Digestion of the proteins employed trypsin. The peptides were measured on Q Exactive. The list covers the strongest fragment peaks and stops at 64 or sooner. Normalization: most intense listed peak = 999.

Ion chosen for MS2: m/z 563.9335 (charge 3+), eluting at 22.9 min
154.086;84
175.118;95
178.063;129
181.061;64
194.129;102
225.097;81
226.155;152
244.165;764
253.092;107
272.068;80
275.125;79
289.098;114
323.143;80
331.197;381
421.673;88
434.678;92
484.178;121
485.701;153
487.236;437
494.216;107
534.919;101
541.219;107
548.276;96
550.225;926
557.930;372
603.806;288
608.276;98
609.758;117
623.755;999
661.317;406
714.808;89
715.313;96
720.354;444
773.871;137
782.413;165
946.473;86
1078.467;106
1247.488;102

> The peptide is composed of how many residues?
Number of residues: 15.

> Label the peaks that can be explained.
225.097 internal SH, 226.155 y2-H2O+, 244.165 y2+, 253.092 internal HD, 331.197 y3+, 421.673 b8++, 484.178 b5+, 485.701 b9++, 534.919 y14+++, 541.219 b10-H2O++, 550.225 b10++, 557.930 parent-H2O+++, 603.806 y10++, 623.755 b11++, 661.317 y11++, 714.808 b13-H2O++, 715.313 b13-H2O++ M+1

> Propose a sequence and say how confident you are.
SGSHDSRDQEFISPK
Match confidence: 99%